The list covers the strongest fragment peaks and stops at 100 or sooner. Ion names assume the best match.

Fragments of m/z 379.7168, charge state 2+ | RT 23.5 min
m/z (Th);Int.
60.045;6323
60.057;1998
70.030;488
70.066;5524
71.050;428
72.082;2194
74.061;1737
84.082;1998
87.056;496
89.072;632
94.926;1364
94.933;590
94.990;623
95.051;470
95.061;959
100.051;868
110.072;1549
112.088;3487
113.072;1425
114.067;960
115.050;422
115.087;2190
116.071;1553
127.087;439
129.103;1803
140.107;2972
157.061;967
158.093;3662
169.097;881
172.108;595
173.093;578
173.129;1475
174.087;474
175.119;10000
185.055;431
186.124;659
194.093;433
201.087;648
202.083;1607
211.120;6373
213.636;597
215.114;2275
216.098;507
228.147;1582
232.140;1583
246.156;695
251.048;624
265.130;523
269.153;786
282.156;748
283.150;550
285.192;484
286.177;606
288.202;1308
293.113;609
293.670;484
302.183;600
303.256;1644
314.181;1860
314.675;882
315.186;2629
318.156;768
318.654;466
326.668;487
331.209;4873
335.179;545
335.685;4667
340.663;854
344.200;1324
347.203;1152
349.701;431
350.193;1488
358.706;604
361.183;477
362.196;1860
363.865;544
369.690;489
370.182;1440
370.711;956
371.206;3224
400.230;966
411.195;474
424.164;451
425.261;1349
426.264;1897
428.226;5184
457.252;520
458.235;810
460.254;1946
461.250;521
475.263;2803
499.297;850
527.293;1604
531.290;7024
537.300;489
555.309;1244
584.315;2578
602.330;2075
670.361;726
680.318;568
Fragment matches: 175.119 -> y1, 232.140 -> y2, 331.209 -> y3, 460.254 -> y4, 531.290 -> y5, 344.200 -> y6²⁺, 228.147 -> b2, 428.226 -> b4, 527.293 -> b5, 584.315 -> b6, 158.093 -> y1-NH3, 215.114 -> y2-NH3, 314.181 -> y3-NH3, 670.361 -> y6-NH3, 335.685 -> y6-NH3²⁺, 211.120 -> b2-NH3, 282.156 -> b3-NH3, 411.195 -> b4-NH3, 400.230 -> a4, 499.297 -> a5, 370.711 -> precursor-H2O²⁺, 371.206 -> precursor-NH3²⁺, 173.093 -> int AE-CO, 201.087 -> int AE, 72.082 -> Imm-V, 112.088 -> Imm-R-NH3
Candidate peptides: {"ARAEVGR": "99%"}
Mods: none
Calculated mass: 757.4195 Da
Precursor mass error: -0.6 ppm
Backbone bonds with an ion: 6 of 6
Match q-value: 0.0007

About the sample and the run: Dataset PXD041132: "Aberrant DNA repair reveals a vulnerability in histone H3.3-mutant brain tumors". In terms of species, the sample is from Homo sapiens. Recorded for this sample: strain: U2OS; material: cells (histone gel bands from total extract). Digestion enzyme: trypsin. Tandem mass spectra were obtained on Q Exactive HF by means of HCD fragmentation.